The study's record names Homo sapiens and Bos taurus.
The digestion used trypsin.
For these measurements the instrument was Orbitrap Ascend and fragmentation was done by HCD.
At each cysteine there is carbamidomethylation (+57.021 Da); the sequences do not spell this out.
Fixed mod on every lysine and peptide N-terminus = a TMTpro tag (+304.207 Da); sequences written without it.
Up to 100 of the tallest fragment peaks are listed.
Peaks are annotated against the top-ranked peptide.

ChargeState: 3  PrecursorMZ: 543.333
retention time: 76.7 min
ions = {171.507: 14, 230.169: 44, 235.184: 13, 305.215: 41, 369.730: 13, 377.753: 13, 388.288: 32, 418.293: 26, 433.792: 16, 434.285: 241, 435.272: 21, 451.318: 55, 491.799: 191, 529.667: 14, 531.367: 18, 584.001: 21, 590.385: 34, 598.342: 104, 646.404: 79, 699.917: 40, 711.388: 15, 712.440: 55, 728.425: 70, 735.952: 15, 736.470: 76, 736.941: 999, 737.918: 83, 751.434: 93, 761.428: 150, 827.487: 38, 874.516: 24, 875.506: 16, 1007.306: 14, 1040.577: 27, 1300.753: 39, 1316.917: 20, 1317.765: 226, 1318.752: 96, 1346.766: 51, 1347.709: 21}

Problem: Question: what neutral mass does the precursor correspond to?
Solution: By the relation M = (m/z − 1.00728) × 3, M is 1626.977 Da.

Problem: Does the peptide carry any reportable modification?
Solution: No, none to report.

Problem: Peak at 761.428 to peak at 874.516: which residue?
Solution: The gap equals 113.088 and corresponds to leucine or isoleucine (L/I), which has a residue mass of 113.084.

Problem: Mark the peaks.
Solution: 451.318 = y1 +K, 434.285 = y4^2 +LFR, 491.799 = y5^2 +D, 418.293 = b1 +L, 646.404 = b3 +LD, 761.428 = b4 +D, 874.516 = b5 +L, 590.385 = y2-NH3, 736.470 = y3-H2O

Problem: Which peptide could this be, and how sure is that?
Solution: LLDDLFRK (confident, 99%)

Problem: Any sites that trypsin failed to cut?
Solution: 1 altogether: after R7.

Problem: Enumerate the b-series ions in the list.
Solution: b1, b3, b4 and b5.

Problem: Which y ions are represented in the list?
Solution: y1, y4 and y5.